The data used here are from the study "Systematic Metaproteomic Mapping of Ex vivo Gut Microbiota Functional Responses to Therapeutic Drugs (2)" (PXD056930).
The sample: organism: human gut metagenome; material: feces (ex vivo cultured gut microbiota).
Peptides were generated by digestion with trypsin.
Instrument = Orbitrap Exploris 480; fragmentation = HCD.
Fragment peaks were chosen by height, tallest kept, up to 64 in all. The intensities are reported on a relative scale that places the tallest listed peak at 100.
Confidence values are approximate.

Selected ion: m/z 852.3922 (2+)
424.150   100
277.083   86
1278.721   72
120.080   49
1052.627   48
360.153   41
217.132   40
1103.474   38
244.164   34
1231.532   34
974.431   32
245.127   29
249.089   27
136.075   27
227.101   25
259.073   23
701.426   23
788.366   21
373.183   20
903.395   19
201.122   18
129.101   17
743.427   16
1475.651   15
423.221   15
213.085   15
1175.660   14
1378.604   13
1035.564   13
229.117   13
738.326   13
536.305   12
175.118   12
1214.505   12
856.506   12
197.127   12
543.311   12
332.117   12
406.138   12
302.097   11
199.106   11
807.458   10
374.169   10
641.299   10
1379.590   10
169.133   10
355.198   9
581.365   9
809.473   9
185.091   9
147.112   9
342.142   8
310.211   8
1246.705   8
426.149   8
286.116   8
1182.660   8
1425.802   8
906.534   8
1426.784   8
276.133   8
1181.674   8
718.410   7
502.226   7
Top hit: VEPFQEADFTAMYR (prob. 99%)
PTMs: none; Monoisotopic mass: 1702.7661 Da; Mass error: +2.2 ppm; Share of listed intensity explained: 29%; Backbone bonds with an ion: 9 of 13; Neutral mass: 1702.770 Da; Order taken from the database: V1-E2, T10-Y13
Interpreted peaks:
120.080 → immonium F
136.075 → immonium Y
175.118 → y1
201.122 → a2
229.117 → b2
373.183 → internal-PFQ
374.169 → internal-EPF
502.226 → internal-EPFQ
641.299 → y5
738.326 → y12(2+)
788.366 → y6
903.395 → y7
974.431 → y8
1103.474 → y9
1214.505 → y10-17
1231.532 → y10
1378.604 → y11
1475.651 → y12